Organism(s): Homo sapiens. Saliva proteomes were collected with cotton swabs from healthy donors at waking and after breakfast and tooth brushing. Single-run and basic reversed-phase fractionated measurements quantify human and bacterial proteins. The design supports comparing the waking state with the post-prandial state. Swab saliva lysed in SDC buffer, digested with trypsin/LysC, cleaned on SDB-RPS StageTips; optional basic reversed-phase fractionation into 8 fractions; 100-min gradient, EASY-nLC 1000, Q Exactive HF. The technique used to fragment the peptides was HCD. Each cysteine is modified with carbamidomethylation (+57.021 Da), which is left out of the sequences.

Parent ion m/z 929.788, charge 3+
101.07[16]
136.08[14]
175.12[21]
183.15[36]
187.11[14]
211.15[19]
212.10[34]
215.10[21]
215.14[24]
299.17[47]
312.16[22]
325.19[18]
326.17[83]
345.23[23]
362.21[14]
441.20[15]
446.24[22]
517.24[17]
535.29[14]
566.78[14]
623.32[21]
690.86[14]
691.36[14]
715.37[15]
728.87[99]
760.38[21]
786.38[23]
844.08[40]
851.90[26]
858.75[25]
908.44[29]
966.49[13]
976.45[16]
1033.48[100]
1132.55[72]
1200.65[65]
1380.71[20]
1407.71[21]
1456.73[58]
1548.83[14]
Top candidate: VDPLDSTSRIMDPNIVGSEHYDVAR at M+1 [0.85]; or VDPLDSTSR[Deamidated]IMDPNIVGSEHYDVAR [0.05]
PTMs: none; Elemental formula: C118H188N34O42S; Calculated mass: 2785.3341 Da; Matched intensity: 68%; Bonds covered: 13 of 24; Observed mass: 2786.342 Da (M+1 peak)
Fragment ions for the first candidate:
101.07[16] unknown
136.08[14] immonium Y
175.12[21] y1
183.15[36] int(PL-CO)
187.11[14] a2
211.15[19] int(PL)
212.10[34] int(PN)
215.10[21] b2
215.14[24] unknown
299.17[47] unknown
312.16[22] b3
325.19[18] int(PNI)
326.17[83] int(DPL)
345.23[23] y3
362.21[14] unknown
441.20[15] int(DPLD)
446.24[22] unknown
517.24[17] y9^2
535.29[14] unknown
566.78[14] y10^2
623.32[21] y5
690.86[14] unknown
691.36[14] unknown
715.37[15] unknown
728.87[99] y13^2
760.38[21] y6
786.38[23] y14^2
844.08[40] unknown
851.90[26] y15^2
858.75[25] unknown
908.44[29] y16^2
966.49[13] unknown
976.45[16] y8
1033.48[100] y9
1132.55[72] y10
1200.65[65] unknown
1380.71[20] unknown
1407.71[21] unknown
1456.73[58] y13
1548.83[14] unknown